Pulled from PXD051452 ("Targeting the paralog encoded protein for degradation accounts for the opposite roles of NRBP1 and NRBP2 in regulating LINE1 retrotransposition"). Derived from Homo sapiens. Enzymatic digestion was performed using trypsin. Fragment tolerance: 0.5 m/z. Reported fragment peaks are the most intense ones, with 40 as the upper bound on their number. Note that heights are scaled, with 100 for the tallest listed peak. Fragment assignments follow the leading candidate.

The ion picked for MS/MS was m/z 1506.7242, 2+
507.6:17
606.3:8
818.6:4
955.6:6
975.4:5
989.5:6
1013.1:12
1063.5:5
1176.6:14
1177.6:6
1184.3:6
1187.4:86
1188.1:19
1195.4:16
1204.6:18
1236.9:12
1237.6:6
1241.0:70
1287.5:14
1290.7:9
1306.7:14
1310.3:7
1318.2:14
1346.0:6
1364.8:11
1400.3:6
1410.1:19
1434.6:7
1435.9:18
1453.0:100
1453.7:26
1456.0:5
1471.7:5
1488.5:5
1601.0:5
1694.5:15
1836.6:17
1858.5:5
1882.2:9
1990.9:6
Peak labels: y6 (606.3); y8 (818.6); a10 (1063.5); y11 (1176.6); y11 isotope (1177.6); y21 2+ (1184.3); b11-NH3 (1187.4); b11 (1204.6); y22 2+ (1241.0); y12-H2O (1287.5); y23 2+ or a12 (1290.7); y13 (1434.6); b16 (1836.6)
Sequences that fit:
- ITAFVP(+15.99)NDGC(+57.02)LNFIEENDEVLVAGFGR - 0.35